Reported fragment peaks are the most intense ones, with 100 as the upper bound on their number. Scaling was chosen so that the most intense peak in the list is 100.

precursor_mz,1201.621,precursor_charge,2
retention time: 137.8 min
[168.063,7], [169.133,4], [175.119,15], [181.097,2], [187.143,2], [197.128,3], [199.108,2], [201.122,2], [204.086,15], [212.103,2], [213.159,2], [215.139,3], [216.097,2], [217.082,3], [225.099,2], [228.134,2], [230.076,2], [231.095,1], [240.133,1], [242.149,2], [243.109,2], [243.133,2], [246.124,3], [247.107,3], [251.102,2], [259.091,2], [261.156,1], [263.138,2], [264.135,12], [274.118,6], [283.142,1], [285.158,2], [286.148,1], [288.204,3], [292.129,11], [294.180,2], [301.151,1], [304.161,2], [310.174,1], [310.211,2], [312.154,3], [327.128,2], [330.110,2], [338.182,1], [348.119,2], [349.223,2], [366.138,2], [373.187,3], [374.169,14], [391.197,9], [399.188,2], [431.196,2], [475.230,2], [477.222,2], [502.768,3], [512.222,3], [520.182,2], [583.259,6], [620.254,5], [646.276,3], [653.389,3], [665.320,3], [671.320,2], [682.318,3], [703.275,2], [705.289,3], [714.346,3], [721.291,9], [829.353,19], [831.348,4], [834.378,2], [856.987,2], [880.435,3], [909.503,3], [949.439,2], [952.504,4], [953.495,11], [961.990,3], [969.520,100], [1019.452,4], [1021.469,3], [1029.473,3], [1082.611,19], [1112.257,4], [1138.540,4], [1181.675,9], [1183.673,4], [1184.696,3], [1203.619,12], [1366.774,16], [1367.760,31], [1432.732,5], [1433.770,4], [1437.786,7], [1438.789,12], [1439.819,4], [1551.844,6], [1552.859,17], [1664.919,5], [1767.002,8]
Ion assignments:
175.119  y1
288.204  y2
969.520  y9
1082.611  y10
1181.675  y11
1366.774  y13
1437.786  y14
1551.844  y15
1664.919  y16
292.129  b2
391.197  b3
952.504  y9-17
274.118  b2-18
373.187  b3-18
374.169  b3-17
721.291  b6-17
834.378  b7-17
1019.452  b9-17
264.135  a2
187.143  internal TL-28
197.128  internal TL-18
213.159  internal VI
215.139  internal TL
217.082  internal DT
228.134  internal LN
243.109  internal NAG
263.138  internal YV
310.211  internal VIP
330.110  internal MDT-18
348.119  internal MDT
512.222  internal PGYGH
583.259  internal PGYGHA
Possible identities:
1. QYVMDTLNAGQVIPGYGHAVLR (confident)
Modified residues: none
Elemental formula: C107H168N30O31S
Bond coverage: 11 of 21
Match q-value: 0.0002
Protein: Citrate synthase (A0A3Q0KVH9)
Residues: 331-352
Measured neutral mass: 2401.227 Da

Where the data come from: Organism: Schistosoma mansoni. Experimental condition: material: male posterior third (back end); time: adult, 45 days after mouse infection; sex: male. Digestion was done with trypsin.